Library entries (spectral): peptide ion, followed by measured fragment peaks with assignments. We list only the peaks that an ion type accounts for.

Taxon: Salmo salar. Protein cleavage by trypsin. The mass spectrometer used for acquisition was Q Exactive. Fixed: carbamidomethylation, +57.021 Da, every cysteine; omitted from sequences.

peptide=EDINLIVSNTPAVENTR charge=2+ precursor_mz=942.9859
185.16 ... 27 "int(IV-CO)"
213.16 ... 31 "int(IV)"
228.13 ... 28 "int(IN)"
341.22 ... 18 "int(INL)"
390.21 ... 12 "y3"
454.19 ... 13 "b4-H2O"
472.20 ... 26 "b4"
519.25 ... 14 "y4"
567.27 ... 19 "b5-H2O"
585.29 ... 26 "b5"
698.37 ... 4 "b6"
786.41 ... 54 "y7"
887.46 ... 24 "y8"
1001.49 ... 23 "y9"
1070.52 ... 5 "y10-H2O"
1071.50 ... 16 "y10-NH3"
1088.53 ... 87 "y10"
1170.57 ... 16 "y11-NH3"
1187.60 ... 100 "y11"
1283.64 ... 6 "y12-NH3"
1300.68 ... 47 "y12"
Estimated confidence: confident, 99%

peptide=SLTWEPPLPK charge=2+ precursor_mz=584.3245
159.09 ... 13 "Imm-W"
173.13 ... 53 "a2"
201.12 ... 22 "b2"
226.15 ... 8 "y2-H2O"
244.17 ... 27 "y2"
260.14 ... 19 "int(TW-CO)"
288.13 ... 15 "int(TW)"
302.17 ... 6 "b3"
308.20 ... 25 "int(PPL)"
357.25 ... 10 "y3"
437.24 ... 3 "int(EPPL)"
454.30 ... 9 "y4"
470.24 ... 4 "b4-H2O"
551.35 ... 100 "y5"
599.28 ... 3 "b5-H2O"
662.39 ... 17 "y6-H2O"
680.40 ... 14 "y6"
866.48 ... 9 "y7"
967.52 ... 13 "y8"
Estimated confidence: confident, 99%

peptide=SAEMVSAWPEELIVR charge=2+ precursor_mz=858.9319
159.08 ... 23 "b2"
175.12 ... 17 "y1"
227.10 ... 9 "int(PE)"
261.09 ... 10 "int(EM)"
288.12 ... 58 "b3"
356.14 ... 8 "int(PEE)"
401.15 ... 6 "b4-H2O"
419.16 ... 18 "b4"
469.23 ... 11 "int(PEEL)"
500.35 ... 15 "y4"
518.23 ... 7 "b5"
582.31 ... 7 "int(PEELI)"
629.40 ... 12 "y5"
658.28 ... 2 "b7-H2O"
758.44 ... 5 "y6"
838.47 ... 4 "y7-NH3"
855.49 ... 100 "y7"
1041.57 ... 54 "y8"
1112.61 ... 29 "y9"
1181.62 ... 2 "y10-H2O"
1182.62 ... 4 "y10-NH3"
1199.64 ... 92 "y10"
1298.71 ... 22 "y11"
1429.76 ... 4 "y12"
Estimated confidence: confident, 99%

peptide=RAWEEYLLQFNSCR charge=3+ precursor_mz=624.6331
175.12 ... 21 "y1"
242.15 ... 40 "int(LQ)"
318.12 ... 7 "y2-NH3"
335.15 ... 6 "y2"
397.17 ... 10 "y6-H2O(2+)"
405.15 ... 8 "y3-NH3"
422.18 ... 15 "y3"
519.20 ... 15 "y4-NH3"
526.24 ... 5 "b4-NH3"
536.22 ... 47 "y4"
543.27 ... 16 "b4"
644.31 ... 15 "a5"
666.26 ... 11 "y5-NH3"
672.31 ... 97 "b5"
683.29 ... 96 "y5"
794.33 ... 32 "y6-NH3"
807.38 ... 32 "a6"
811.35 ... 69 "y6"
835.37 ... 100 "b6"
920.46 ... 60 "a7"
924.43 ... 32 "y7"
948.46 ... 81 "b7"
1033.55 ... 16 "a8"
1037.52 ... 6 "y8"
1061.54 ... 15 "b8"
1161.61 ... 5 "a9"
1162.62 ... 5 "a9 M+1"
1189.61 ... 8 "b9"
Estimated confidence: confident, 99%

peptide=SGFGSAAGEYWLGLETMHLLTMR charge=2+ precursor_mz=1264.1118
407.21 ... 9 "y3"
520.29 ... 13 "y4"
633.37 ... 14 "y5"
770.43 ... 24 "y6"
901.47 ... 8 "y7"
1002.53 ... 10 "y8"
1131.57 ... 33 "y9"
1244.64 ... 11 "y10"
1301.68 ... 100 "y11"
1414.76 ... 43 "y12"
1600.84 ... 34 "y13"
1763.91 ... 22 "y14"
1764.90 ... 35 "y14 M+1"
1949.95 ... 26 "y16"
Estimated confidence: confident, 99%